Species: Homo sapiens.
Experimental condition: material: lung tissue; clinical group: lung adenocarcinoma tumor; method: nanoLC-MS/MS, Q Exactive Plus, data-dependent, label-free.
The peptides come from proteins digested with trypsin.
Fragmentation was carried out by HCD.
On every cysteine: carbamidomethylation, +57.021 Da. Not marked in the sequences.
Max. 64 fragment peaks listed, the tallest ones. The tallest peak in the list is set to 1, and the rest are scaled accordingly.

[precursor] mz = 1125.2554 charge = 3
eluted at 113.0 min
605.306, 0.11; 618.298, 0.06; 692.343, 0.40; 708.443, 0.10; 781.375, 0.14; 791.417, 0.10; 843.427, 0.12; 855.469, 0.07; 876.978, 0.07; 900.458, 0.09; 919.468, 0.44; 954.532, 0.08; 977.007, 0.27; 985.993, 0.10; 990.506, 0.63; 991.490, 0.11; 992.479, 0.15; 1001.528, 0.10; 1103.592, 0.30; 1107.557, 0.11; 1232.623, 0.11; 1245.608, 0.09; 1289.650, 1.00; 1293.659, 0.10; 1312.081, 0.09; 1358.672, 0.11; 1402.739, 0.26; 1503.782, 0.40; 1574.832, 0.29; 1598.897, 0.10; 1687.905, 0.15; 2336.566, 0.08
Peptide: LKDPDPDPNPGVINNVLATIGELAQVSGLEMR via the M+1 peak
Match confidence: 90%
Modified residues: none; Formula: C146H242N40O49S; Intensity explained: 80%; Bond coverage: 16 of 31; From protein: Serine/threonine-protein kinase mTOR (MTOR, P42345); Protein positions: 783-814; Protein's organism: Homo sapiens; Precursor neutral mass: 3372.744 Da (M+1 peak)
Peak labels: 605.306 -> y5; 692.343 -> y6; 791.417 -> y7; 919.468 -> y8; 990.506 -> y9; 1103.592 -> y10; 1232.623 -> y11; 1289.650 -> y12; 1402.739 -> y13; 1503.782 -> y14; 1574.832 -> y15; 1687.905 -> y16; 781.375 -> b7; 992.479 -> b9; 1245.608 -> b12; 1358.672 -> b13; 843.427 -> b16++; 977.007 -> b19-H2O++